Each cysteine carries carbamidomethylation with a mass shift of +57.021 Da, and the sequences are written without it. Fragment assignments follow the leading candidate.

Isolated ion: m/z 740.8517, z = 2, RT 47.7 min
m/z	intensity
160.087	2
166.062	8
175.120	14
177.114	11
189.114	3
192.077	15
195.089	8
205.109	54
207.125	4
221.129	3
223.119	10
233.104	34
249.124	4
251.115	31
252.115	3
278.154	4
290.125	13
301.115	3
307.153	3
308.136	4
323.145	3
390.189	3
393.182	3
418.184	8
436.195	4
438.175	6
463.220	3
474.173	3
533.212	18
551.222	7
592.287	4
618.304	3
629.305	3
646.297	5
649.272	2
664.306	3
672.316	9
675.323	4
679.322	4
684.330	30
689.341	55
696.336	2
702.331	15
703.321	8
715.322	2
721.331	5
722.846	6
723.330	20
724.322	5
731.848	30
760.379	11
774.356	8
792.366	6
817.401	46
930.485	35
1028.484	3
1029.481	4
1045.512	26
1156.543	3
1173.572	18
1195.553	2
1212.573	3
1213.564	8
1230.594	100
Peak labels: y1 = 175.120, internal-HG = 195.089, a2 = 223.119, b2-H2O = 233.104, b2 = 251.115, b3-H2O = 290.125, internal-GQD = 301.115, b3 = 308.136, internal-HGQ = 323.145, b4-H2O = 418.184, b4 = 436.195, internal-HGQD = 438.175, b5-H2O = 533.212, b5 = 551.222, y5 = 592.287, b6-H2O = 646.297, b6 = 664.306, y6-NH3 = 672.316, y13-H2O(2+) = 675.323, y13(2+) = 684.330, y6 = 689.341, b7-H2O = 703.321, b7 = 721.331, parent-H2O(2+) = 731.848, y7 = 760.379, b8-H2O = 774.356, b8 = 792.366, y8 = 817.401, y9 = 930.485, y10-NH3 = 1028.484, y10-NH3 13C = 1029.481, y10 = 1045.512, y11-NH3 = 1156.543, y11 = 1173.572, y12-H2O = 1212.573, y12-NH3 = 1213.564, y12 = 1230.594
Suggested sequence: [Acetyl]-AHGQDLGAPGSCLR (likely)
Measured neutral mass: 1479.689 Da

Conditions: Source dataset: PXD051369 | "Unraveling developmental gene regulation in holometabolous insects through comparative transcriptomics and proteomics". Taxon: Bombyx mori. Sample conditions: material: whole animal; time: pupa, day 3 post-pupation; stage: pupa. Proteolytic enzyme: trypsin. Setup: Orbitrap Exploris 480, HCD.